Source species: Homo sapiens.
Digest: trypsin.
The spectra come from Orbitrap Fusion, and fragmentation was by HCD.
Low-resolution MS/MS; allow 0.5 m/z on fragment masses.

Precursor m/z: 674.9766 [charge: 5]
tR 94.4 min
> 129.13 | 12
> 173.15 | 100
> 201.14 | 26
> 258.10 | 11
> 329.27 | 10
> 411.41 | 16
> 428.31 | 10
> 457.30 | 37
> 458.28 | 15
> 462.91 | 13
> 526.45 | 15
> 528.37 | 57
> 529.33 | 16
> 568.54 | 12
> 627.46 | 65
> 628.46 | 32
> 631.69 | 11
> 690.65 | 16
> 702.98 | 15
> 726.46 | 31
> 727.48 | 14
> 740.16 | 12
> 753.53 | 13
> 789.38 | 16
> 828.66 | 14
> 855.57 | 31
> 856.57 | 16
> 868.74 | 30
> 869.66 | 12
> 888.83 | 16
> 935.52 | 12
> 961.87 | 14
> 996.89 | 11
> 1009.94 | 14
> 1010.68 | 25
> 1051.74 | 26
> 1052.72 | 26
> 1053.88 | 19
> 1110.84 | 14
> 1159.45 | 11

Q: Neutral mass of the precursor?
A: Take the m/z, subtract 1.00728, multiply what remains by 5, and you get 3369.847 Da.

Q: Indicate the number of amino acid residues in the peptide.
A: 31 residues.

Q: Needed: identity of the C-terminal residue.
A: Lysine [K].

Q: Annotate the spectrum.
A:
- 457.30: y4
- 528.37: y5
- 627.46: y6
- 726.46: y7
- 855.57: y8
- 428.31: y8^2
- 526.45: y10^2
- 690.65: y13^2
- 740.16: y14^2
- 868.74: y17^2
- 961.87: y18^2
- 702.98: y20^3
- 201.14: b2
- 329.27: b3
- 996.89: b18^2
- 129.13: y1-H2O
- 173.15: a2
- 1051.74: y10 or b19-H2O^2
- 529.33: y5+i
- 628.46: y6+i
- 727.48: y7+i
- 856.57: y8+i

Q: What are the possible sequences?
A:
- SLQELFLAHILSPWGAEVKAEPVEVVAPRGK (confidence 99%)

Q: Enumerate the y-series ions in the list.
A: y4, y5, y6, y7, y8, y10, y13, y14, y17, y18 and y20.

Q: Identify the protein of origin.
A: Poly [ADP-ribose] polymerase 1 (PARP1, P09874), residues 468 to 498.

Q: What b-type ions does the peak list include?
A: b2, b3 and b18.

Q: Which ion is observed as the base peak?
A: Assignment for m/z 173.15: a2, i.e. the first 2 residues (SL), charge 1+, minus CO.